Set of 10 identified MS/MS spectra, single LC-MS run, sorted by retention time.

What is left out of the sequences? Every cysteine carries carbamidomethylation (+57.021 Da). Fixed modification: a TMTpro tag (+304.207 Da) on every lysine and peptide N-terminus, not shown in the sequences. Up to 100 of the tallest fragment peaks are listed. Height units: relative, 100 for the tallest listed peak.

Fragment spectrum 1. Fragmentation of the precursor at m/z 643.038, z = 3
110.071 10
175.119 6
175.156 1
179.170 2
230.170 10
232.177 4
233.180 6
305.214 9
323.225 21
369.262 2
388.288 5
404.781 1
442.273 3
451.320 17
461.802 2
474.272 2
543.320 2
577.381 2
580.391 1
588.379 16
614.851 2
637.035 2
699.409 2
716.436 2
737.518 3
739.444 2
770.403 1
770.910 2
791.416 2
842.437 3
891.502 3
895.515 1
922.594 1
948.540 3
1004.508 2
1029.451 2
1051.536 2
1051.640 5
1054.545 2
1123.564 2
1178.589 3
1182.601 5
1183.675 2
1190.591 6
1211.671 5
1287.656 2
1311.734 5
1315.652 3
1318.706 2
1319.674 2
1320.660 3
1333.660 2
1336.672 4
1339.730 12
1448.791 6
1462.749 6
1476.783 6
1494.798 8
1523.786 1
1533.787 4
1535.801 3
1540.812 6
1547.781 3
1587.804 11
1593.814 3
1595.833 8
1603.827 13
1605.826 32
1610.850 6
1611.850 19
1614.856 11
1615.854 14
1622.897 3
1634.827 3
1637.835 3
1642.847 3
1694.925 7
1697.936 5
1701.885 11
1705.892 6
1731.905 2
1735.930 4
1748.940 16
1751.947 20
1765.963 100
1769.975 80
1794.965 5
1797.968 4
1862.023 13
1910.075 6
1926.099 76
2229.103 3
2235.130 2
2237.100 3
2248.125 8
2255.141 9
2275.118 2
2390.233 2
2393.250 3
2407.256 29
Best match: KANECQHK (confidence 90%)
Modified residues: only the fixed ones
Explained intensity: 14%
Bond coverage: 7 of 7
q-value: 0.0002
From protein: Citron rho-interacting kinase (Cit, E9PSL7)
Assigned peaks: 451.320 y1, 588.379 y2, 1339.730 b6, 110.071 H immonium, 305.214 tag ion, 1190.591 y7, 1476.783 b7, 1448.791 a7, 1311.734 a6, 1051.640 b4, 1211.671 b5, 737.518 b1, 1183.675 a5, 699.409 y3-NH3, 369.262 b1^2, 637.035 precursor-H2O^3, 716.436 y3, 461.802 b3^2, 404.781 b2^2, 922.594 b3

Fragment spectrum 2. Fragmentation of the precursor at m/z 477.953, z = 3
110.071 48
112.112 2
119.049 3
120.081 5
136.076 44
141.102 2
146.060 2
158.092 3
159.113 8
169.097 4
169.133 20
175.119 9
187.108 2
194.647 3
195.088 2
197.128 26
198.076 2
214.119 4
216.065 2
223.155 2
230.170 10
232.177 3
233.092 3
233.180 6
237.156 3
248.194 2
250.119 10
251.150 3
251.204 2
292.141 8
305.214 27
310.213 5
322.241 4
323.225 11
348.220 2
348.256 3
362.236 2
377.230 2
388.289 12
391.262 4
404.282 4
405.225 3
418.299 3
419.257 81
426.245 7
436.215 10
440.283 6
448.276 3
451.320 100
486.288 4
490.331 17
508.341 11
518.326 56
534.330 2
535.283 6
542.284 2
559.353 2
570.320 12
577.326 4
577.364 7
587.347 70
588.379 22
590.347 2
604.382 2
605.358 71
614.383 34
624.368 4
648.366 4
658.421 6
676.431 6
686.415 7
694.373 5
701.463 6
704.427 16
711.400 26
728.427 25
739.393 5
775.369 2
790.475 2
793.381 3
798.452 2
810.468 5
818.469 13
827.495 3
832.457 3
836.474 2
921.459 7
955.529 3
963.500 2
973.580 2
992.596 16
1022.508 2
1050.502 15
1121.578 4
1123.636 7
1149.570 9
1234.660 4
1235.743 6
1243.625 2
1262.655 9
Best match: NVSVNYK (confidence 99%)
Modified residues: only the fixed ones
Explained intensity: 58%
Bond coverage: 6 of 6
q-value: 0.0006
Assigned peaks: 451.320 y1, 419.257 b1, 605.358 b3, 587.347 b3-H2O, 518.326 b2, 136.076 Y immonium, 614.383 y2, 305.214 tag ion, 711.400 y3-NH3, 728.427 y3, 490.331 a2, 704.427 b4, 818.469 b5, 159.113 internal VS-CO, 686.415 b4-H2O, 577.364 a3, 676.431 a4, 810.468 y4-NH3, 214.119 internal VN, 391.262 a1, 169.097 internal VS-H2O, 827.495 y4, 187.108 internal VS, 790.475 a5

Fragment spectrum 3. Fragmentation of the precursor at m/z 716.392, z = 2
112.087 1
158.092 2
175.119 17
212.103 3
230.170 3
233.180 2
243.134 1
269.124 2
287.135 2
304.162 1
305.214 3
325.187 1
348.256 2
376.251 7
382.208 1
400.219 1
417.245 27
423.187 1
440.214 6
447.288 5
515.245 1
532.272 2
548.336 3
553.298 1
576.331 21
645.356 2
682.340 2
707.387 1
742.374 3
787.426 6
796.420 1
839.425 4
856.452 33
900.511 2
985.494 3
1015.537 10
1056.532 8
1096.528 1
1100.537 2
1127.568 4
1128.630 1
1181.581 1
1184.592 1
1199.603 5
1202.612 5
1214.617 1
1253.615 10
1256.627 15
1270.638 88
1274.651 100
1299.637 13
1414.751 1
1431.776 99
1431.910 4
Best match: AAEPNLDLER (confidence 99%)
Modified residues: only the fixed ones
Explained intensity: 51%
Bond coverage: 8 of 9
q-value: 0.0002
From protein: Microtubule-actin cross-linking factor 1 (Macf1, D3ZHV2)
Assigned peaks: 1431.776 precursor, 856.452 y7, 417.245 y3, 576.331 b3, 175.119 y1, 1015.537 b7, 1056.532 y9, 376.251 b1, 787.426 b5, 440.214 internal PNLD, 447.288 b2, 839.425 y7-NH3, 985.494 y8, 548.336 a3, 742.374 y6-NH3, 305.214 tag ion, 348.256 a1, 532.272 y4, 645.356 y5, 900.511 b6, 682.340 internal PNLDLE, 287.135 y2-NH3, 158.092 y1-NH3, 304.162 y2, 325.187 internal PNL, 515.245 y4-NH3, 707.387 precursor-H2O^2, 400.219 y3-NH3, 553.298 internal PNLDL, 1128.630 b8, 112.087 R-NH3 immonium

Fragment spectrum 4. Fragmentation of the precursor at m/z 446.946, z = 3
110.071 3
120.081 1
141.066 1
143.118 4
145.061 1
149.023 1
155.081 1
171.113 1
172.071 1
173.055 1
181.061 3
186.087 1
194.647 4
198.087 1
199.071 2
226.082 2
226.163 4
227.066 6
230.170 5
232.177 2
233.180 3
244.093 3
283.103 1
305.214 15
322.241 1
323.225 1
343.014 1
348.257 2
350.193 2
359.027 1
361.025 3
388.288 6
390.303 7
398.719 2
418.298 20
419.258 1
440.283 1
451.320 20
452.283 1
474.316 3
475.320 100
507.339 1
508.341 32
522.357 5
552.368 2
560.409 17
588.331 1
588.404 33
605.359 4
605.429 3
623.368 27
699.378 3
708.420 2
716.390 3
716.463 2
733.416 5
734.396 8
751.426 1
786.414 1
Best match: LGLQDGK (confidence 99%)
Modified residues: only the fixed ones
Explained intensity: 78%
Bond coverage: 6 of 6
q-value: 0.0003
From protein: Spectrin beta chain, non-erythrocytic 2 (Sptbn2, Q9QWN8)
Assigned peaks: 475.320 b2, 588.404 b3, 508.341 y2, 623.368 y3, 451.320 y1, 418.298 b1, 560.409 a3, 305.214 tag ion, 734.396 y4-NH3, 390.303 a1, 733.416 y4-H2O, 226.163 y1^2, 143.118 internal GL-CO, 605.359 y3-H2O, 244.093 internal QD, 716.463 b4, 145.061 internal DG-CO, 751.426 y4, 173.055 internal DG, 171.113 internal GL

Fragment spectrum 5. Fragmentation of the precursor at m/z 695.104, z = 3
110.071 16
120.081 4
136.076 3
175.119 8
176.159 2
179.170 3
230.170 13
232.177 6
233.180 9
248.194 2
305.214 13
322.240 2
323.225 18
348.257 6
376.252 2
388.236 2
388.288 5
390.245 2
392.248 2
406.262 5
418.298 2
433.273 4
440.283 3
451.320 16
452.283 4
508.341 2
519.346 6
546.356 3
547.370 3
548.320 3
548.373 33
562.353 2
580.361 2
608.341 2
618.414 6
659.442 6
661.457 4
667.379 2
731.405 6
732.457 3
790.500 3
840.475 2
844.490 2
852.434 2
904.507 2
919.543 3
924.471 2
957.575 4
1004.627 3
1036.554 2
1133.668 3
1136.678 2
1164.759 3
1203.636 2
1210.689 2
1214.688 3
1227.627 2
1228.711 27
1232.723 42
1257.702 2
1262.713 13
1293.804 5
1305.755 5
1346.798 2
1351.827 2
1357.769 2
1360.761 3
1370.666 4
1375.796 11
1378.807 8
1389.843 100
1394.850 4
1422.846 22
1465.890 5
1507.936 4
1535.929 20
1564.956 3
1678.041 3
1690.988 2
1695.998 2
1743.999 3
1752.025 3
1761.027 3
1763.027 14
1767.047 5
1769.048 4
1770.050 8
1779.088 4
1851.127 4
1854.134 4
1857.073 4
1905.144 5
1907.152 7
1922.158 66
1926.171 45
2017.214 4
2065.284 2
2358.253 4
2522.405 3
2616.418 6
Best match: TLVNKEELPK (confidence 99%)
Modified residues: only the fixed ones
Explained intensity: 21%
Bond coverage: 9 of 9
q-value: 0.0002
From protein: Polymerase delta-interacting protein 3 (Poldip3, A6HT84)
Assigned peaks: 548.373 y2, 1422.846 b7, 1535.929 b8, 451.320 y1, 305.214 tag ion, 618.414 b3, 519.346 b2, 1293.804 b6, 406.262 b1, 1465.890 y7, 661.457 y3, 1394.850 a7, 1507.936 a8, 1678.041 y9, 919.543 y5, 732.457 b4, 1164.759 b5, 1564.956 y8, 790.500 y4
Probably mixed in: QLLPSTATVR (2+, m/z 695.42): 175.119 y1, 546.356 b2, 659.442 b3, 731.405 y7, 844.490 y8, 957.575 y9

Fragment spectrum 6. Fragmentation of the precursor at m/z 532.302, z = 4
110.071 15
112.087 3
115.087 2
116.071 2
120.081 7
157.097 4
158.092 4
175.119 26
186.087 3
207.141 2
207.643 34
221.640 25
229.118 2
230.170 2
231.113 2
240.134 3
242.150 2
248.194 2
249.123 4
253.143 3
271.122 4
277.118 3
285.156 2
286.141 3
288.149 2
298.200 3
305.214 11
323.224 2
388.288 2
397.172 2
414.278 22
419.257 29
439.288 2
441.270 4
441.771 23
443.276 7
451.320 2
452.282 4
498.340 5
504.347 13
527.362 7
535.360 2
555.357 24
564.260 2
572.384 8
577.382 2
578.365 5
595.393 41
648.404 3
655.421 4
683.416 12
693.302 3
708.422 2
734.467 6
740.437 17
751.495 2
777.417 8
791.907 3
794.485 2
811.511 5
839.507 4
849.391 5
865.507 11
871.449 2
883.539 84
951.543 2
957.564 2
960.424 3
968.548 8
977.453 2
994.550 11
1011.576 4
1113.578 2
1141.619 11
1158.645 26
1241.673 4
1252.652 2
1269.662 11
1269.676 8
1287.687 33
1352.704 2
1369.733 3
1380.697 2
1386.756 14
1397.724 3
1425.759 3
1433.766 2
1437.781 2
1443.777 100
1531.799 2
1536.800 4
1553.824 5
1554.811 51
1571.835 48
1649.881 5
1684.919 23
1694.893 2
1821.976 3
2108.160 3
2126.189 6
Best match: HLQGVEFEMRPPLLR (confidence 99%)
Modified residues: only the fixed ones
Explained intensity: 70%
Bond coverage: 12 of 14
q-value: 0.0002
From protein: SH3 and multiple ankyrin repeat domains protein 1 (Shank1, Q9WV48)
Assigned peaks: 1443.777 y12, 1554.811 y13-NH3, 1571.835 y13, 595.393 y5, 1287.687 y10, 175.119 y1, 1158.645 y9, 221.640 b1^2, 555.357 b2, 1684.919 y14, 441.771 y7^2, 414.278 a1, 740.437 b4, 110.071 H immonium, 1386.756 y11, 683.416 b3, 994.550 y8-NH3, 865.507 y7-NH3, 305.214 tag ion, 1141.619 y9-NH3, 968.548 b6, 1269.676 y10-H2O, 777.417 y13-H2O^2, 120.081 F immonium, 527.362 a2, 2126.189 precursor, 734.467 y6-NH3, 578.365 y5-NH3, 811.511 a5, 498.340 y4, 1553.824 y13-H2O, 655.421 a3, 839.507 b5, 1011.576 y8, 249.123 internal EF-CO, 158.092 y1-NH3, 157.097 internal GV, 277.118 internal EF, 186.087 internal QG, 1369.733 y11-NH3, 286.141 internal GVE, 1821.976 b13-NH3, 298.200 y5^2, 1425.759 y12-H2O, 112.087 R-NH3 immonium, 242.150 internal LQ, 288.149 internal MR, 1531.799 b10, 751.495 y6, 229.118 internal VE, 285.156 internal QGV, 564.260 internal FEMR

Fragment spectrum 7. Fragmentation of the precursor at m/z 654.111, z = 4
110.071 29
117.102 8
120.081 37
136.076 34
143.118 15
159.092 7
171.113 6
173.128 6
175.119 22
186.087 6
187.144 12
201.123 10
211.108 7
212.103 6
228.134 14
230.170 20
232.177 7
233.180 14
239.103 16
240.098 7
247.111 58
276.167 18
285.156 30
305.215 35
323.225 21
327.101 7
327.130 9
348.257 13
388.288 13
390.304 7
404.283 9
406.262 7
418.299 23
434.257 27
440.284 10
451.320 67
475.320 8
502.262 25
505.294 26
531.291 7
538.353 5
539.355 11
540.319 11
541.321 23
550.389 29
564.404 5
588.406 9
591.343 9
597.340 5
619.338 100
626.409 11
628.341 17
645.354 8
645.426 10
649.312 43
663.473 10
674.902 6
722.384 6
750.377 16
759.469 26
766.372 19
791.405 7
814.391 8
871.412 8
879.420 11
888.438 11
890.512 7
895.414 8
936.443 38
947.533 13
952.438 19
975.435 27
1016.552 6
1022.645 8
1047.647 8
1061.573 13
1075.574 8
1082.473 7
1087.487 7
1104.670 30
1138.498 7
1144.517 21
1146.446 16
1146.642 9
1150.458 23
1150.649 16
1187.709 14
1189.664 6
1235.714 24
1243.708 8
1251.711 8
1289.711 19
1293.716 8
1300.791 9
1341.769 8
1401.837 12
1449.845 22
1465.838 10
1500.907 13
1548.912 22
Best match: EANM(ox)EGIVTIMGLKPETR (confidence 95%)
Modified residues: oxidation on M4
Explained intensity: 27%
Bond coverage: 15 of 17
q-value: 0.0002
From protein: Neural cell adhesion molecule 1 (Ncam1, P13596)
Assigned peaks: 619.338 b3, 305.215 tag ion, 1104.670 y7, 434.257 b1, 505.294 b2, 502.262 y4, 1235.714 y8, 1449.845 y10, 175.119 y1, 1548.912 y11, 952.438 b6, 766.372 b4, 276.167 y2, 888.438 b6-CH4SO, 591.343 a3, 895.414 b5, 1047.647 y6, 406.262 a1, 674.902 y9^2

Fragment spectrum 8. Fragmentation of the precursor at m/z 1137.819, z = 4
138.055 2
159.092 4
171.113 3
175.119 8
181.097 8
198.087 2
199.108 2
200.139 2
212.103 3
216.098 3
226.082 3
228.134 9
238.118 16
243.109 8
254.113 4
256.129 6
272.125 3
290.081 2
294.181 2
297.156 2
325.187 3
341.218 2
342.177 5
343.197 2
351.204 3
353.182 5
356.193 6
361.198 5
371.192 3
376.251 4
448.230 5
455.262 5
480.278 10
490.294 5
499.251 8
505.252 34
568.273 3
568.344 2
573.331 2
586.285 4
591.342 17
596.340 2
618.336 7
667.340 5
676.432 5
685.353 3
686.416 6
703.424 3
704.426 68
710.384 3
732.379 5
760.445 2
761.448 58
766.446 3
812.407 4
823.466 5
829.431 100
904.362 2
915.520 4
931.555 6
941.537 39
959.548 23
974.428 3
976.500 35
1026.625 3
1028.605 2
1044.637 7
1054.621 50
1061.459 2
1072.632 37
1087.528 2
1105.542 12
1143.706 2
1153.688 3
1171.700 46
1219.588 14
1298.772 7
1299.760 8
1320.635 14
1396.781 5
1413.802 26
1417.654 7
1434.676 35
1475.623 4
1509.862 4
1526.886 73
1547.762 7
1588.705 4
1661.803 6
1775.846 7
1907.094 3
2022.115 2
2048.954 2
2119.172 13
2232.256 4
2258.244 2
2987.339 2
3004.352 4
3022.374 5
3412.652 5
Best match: ANTLGPTLVQNLPSSVQSVCESWNNINTNEFPNIGSWR (confidence 99%)
Modified residues: only the fixed ones
Explained intensity: 88%
Bond coverage: 27 of 37
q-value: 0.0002
Assigned peaks: 829.431 y7, 1526.886 b12, 704.426 b4, 761.448 b5, 1054.621 b8-H2O, 1171.700 b9, 941.537 b7-H2O, 1072.632 b8, 976.500 y8, 1434.676 y12, 505.252 y4, 1413.802 b11, 959.548 b7, 591.342 b3, 238.118 internal GPT-H2O, 1219.588 y10, 1320.635 y11, 1105.542 y9, 228.134 internal VQ, 499.251 internal PSSVQ, 1299.760 b10, 175.119 y1, 181.097 internal PT-H2O, 243.109 internal QN, 1417.654 y12-NH3, 1775.846 y15, 618.336 y5, 1044.637 a8, 1547.762 y13, 931.555 a7, 356.193 internal QNL, 1661.803 y14, 256.129 internal GPT, 686.416 b4-H2O, 676.432 a4, 3022.374 y26, 732.379 y6, 1396.781 b11-NH3, 342.177 internal VQN, 361.198 y2, 448.230 y3, 490.294 b2, 455.262 internal LVQN, 254.113 internal PSS-H2O, 1509.862 b12-NH3, 159.092 W immonium, 3004.352 y26-H2O, 812.407 y7-NH3, 376.251 b1, 586.285 internal PSSVQS, 371.192 internal PSSV, 212.103 internal PN, 325.187 internal NLP, 272.125 internal PSS, 171.113 internal LG, 1153.688 b9-H2O, 216.098 internal NT, 199.108 internal PT, 200.139 internal VQ-CO, 1087.528 y9-H2O, 341.218 internal LVQ, 573.331 b3-H2O, 2048.954 y17, 198.087 internal NT-H2O, 290.081 internal CE, 1143.706 a9

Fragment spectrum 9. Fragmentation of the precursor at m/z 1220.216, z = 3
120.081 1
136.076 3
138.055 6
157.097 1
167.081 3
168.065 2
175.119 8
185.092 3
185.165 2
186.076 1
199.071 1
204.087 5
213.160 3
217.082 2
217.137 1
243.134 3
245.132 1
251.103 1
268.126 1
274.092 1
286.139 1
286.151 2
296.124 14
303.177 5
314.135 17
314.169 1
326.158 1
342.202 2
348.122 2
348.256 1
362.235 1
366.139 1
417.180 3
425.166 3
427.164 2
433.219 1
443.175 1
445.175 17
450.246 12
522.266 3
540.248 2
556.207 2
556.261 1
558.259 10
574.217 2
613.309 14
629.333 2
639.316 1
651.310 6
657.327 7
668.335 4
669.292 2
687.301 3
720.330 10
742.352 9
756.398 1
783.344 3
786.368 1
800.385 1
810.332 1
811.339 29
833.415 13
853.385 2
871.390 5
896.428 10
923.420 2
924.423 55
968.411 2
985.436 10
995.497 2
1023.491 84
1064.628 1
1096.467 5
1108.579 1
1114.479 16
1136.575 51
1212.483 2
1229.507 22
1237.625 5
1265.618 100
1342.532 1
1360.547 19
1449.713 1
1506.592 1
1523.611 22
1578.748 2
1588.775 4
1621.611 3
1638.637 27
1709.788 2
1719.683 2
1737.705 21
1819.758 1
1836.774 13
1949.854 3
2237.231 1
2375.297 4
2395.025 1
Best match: GCECIVLEPSEMIVVDYMDENEEYFQR (confidence 99%)
Modified residues: only the fixed ones
Explained intensity: 88%
Bond coverage: 25 of 26
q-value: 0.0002
From protein: Rap guanine nucleotide exchange factor 2 (Rapgef2, A0ABK0LJJ5)
Assigned peaks: 1265.618 b8, 1023.491 b6, 924.423 b5, 1136.575 b7, 811.339 b4, 1638.637 y12, 1523.611 y11, 1229.507 y9, 1737.705 y13, 1360.547 y10, 314.135 internal EPS, 445.175 internal PSEM, 1114.479 y8, 613.309 y4, 296.124 internal EPS-H2O, 1836.774 y14, 450.246 y3, 985.436 y7, 558.259 internal PSEMI, 896.428 a5, 742.352 y5, 175.119 y1, 657.327 internal PSEMIV, 651.310 b3, 303.177 y2, 1096.467 y8-H2O, 871.390 y6, 1237.625 a8, 185.092 internal PS, 1621.611 y12-NH3, 243.134 internal LE, 213.160 internal IV, 167.081 internal PS-H2O, 783.344 a4, 1949.854 y15, 136.076 Y immonium, 522.266 b2, 185.165 internal IV-CO, 1719.683 y13-H2O, 995.497 a6, 1709.788 b12, 1578.748 b11, 286.151 y2-NH3, 853.385 y6-H2O, 968.411 y7-NH3, 348.122 internal SEM, 1212.483 y9-NH3, 217.082 internal SE, 342.202 internal VLE, 245.132 internal MI, 1108.579 a7, 1342.532 y10-H2O, 1506.592 y11-NH3, 362.235 b1, 433.219 y3-NH3, 199.071 internal SE-H2O, 120.081 F immonium, 1449.713 b10, 217.137 internal MI-CO, 157.097 internal PS-CO, 443.175 internal EPSE, 314.169 internal VVD, 1819.758 y14-NH3

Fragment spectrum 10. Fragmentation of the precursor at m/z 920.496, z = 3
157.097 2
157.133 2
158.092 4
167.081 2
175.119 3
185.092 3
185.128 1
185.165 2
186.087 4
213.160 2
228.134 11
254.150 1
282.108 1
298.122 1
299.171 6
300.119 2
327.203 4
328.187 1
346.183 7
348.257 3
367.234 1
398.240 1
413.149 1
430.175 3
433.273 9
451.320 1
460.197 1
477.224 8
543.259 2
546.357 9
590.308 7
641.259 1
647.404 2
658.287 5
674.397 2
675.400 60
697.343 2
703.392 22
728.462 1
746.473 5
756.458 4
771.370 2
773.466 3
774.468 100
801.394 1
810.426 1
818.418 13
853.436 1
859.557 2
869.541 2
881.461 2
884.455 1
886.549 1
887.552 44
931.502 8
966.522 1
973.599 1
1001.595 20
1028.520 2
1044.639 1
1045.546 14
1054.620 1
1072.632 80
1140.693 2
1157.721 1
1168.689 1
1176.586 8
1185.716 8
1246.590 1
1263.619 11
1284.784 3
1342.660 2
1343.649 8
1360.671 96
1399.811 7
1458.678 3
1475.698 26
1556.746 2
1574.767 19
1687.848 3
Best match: QLEVINAIVDPSMNLDLLMGNR (confidence 99%)
Modified residues: only the fixed ones
Explained intensity: 96%
Bond coverage: 20 of 21
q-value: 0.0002
From protein: Centrosomal protein 170B (Cep170b, D4A1G8)
Assigned peaks: 774.468 b4, 1360.671 y12, 1072.632 b7, 675.400 b3, 887.552 b5, 1475.698 y13, 703.392 y6, 1001.595 b6, 1574.767 y14, 1045.546 y9, 818.418 y7, 1263.619 y11, 228.134 internal IN, 546.357 b2, 433.273 b1, 1185.716 b8, 1176.586 y10, 1343.649 y12-NH3, 477.224 y4, 931.502 y8, 346.183 y3, 590.308 y5, 1399.811 b10, 299.171 internal INA, 746.473 a4, 658.287 internal PSMNLD, 158.092 y1-NH3, 756.458 b4-H2O, 186.087 internal NA, 327.203 internal VIN, 175.119 y1, 185.092 internal PS, 1284.784 b9, 1687.848 y15, 1458.678 y13-NH3, 430.175 internal PSMN, 1342.660 y12-H2O, 543.259 internal PSMNL, 859.557 a5, 647.404 a3, 157.097 internal PS-CO, 1028.520 y9-NH3, 185.165 internal VI-CO, 213.160 internal VI, 157.133 internal AI-CO, 869.541 b5-H2O, 167.081 internal PS-H2O, 1556.746 y14-H2O, 300.119 internal DPS, 1054.620 b7-H2O, 398.240 internal VINA, 282.108 internal DPS-H2O, 1168.689 b8-NH3, 973.599 a6, 460.197 y4-NH3, 328.187 internal IVD, 185.128 internal AI, 801.394 y7-NH3, 1044.639 a7, 1157.721 a8, 1246.590 y11-NH3

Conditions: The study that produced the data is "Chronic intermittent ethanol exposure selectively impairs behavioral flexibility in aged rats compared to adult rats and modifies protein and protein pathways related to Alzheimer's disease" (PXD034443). This one is from Rattus norvegicus. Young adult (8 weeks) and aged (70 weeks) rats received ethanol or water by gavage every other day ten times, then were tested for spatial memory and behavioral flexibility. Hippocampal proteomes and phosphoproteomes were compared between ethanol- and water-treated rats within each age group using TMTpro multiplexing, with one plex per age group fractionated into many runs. The protease used was trypsin. Spectra were acquired on Q Exactive HF.